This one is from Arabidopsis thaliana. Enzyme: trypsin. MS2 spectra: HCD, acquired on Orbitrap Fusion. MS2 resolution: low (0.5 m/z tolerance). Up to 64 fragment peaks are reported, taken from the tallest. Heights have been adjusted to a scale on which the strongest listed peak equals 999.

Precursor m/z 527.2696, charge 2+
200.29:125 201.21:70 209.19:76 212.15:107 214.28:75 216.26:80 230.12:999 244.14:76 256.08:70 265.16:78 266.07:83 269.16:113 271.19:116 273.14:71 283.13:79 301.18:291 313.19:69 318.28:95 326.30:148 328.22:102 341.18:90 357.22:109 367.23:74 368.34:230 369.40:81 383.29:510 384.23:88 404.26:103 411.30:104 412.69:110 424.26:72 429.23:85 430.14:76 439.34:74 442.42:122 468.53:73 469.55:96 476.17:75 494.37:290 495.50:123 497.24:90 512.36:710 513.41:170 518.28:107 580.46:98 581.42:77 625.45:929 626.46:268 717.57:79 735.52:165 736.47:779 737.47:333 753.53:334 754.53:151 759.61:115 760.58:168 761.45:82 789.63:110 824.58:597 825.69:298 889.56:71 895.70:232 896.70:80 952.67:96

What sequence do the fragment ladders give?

The precursor at m/z 527.2696 with charge 2+ has a neutral mass of 1052.525 Da.

The y series is read from the C-terminus and starts from water plus a proton (19.018):
y2 269.16: +250.14 = a mass that would fit C + F, or C + M(+15.99), or H + L/I, or S + Y
y3 326.30: +57.14 = G
y4 383.29: +56.99 = G
y5 512.36: +129.07 = E
y6 625.45: +113.09 = L/I
y7 753.53: +128.08 = K/Q
y8 824.58: +71.05 = A
y9 895.70: +71.12 = A
y10 952.67: +56.97 = G
What remains between the final y ion and the whole peptide (MH+)? 100.86 = T

Reading from the N-terminal end, the b series starts at a proton (1.007):
b 230.12: +229.11 = a mass that would fit D + N, or K/Q + T
b 301.18: +71.06 = A
b 429.23: +128.05 = K/Q

Combined: TGAA(K/Q)LEGG{250.14}. These steps give only the mass of each gap. L is written for L/I.

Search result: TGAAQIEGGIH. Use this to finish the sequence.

IH accounts for the 250.14 gap (calc. 250.143).
Peptide mass: 1052.525 Da (calculated).

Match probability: 99%
Matched peaks: 230.12 -> b3 | 625.45 -> y6 | 736.47 -> y7-NH3 | 512.36 -> y5 | 824.58 -> y8 | 383.29 -> y4 | 753.53 -> y7 | 737.47 -> y7-NH3 iso1 | 825.69 -> y8 iso1 | 301.18 -> b4 | 494.37 -> y5-H2O | 626.46 -> y6 iso1 | 895.70 -> y9 | 513.41 -> y5 iso1 | 735.52 -> y7-H2O | 754.53 -> y7 iso1 | 326.30 -> y3 | 495.50 -> y5-H2O iso1 | 269.16 -> y2 | 212.15 -> b3-H2O | 518.28 -> p-H2O++ | 411.30 -> b5-H2O | 952.67 -> y10 | 384.23 -> y4 iso1 | 429.23 -> b5 | 896.70 -> y9 iso1 | 283.13 -> b4-H2O | 439.34 -> y9-H2O++ | 273.14 -> a4 | 313.19 -> y6++